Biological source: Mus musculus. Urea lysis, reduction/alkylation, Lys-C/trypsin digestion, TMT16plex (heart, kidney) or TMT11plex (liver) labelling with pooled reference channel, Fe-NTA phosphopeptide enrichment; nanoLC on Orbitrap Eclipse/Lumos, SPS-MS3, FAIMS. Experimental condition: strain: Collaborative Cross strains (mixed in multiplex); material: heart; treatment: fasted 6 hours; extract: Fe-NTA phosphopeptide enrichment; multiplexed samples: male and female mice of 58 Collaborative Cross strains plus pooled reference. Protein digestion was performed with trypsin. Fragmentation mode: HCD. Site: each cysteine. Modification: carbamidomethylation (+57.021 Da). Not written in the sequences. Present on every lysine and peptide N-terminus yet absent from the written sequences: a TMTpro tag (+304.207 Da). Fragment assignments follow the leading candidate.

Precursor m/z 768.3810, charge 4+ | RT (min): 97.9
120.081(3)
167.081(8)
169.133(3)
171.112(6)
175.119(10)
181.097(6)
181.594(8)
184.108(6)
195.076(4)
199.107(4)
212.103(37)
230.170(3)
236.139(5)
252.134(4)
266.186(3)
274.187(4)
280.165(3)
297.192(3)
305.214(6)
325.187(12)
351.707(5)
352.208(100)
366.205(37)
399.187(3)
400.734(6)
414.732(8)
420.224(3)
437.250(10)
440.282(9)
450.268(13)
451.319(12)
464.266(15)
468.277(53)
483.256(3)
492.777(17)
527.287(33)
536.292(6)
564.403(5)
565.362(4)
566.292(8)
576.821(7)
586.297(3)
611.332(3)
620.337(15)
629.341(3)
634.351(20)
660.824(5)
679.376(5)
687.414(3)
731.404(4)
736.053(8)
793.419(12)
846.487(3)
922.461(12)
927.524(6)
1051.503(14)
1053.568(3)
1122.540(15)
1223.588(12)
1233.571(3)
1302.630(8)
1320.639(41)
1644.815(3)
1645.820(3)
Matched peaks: {"y1 +R": 175.119, "y2 +V": 274.187, "y3 +Y": 437.250, "y4 +E": 566.292, "y5 +L": 679.376, "y6 +N": 793.419, "y7 +E": 922.461, "y8 +E": 1051.503, "y9 +A": 1122.540, "y10 +T": 1223.588, "y11 +P": 1320.639, "y11²⁺": 660.824, "y14 +PNL": 1644.815, "b1 +Y": 468.277, "y3-NH3": 420.224, "y11-H2O": 1302.630, "b3-H3PO4": 634.351, "b4-H3PO4": 731.404, "b6-H3PO4": 927.524, "a1": 440.282, "internal PNL": 325.187, "internal PTAE": 399.187, "tag ion": 305.214, "y14 isotope": 1645.820}
Likeliest peptide: YPS[Phospho]PPVGSVSAPNLPTAEENLEYVR (firm, 99%)
Modifications: phosphorylation on S3; Monoisotopic mass: 3069.5021 Da; Mass error: -2.3 ppm; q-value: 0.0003; Protein: Crk-like protein (Crkl, P47941); Precursor neutral mass: 3069.495 Da; Order taken from the database: P2-A11, P12-L14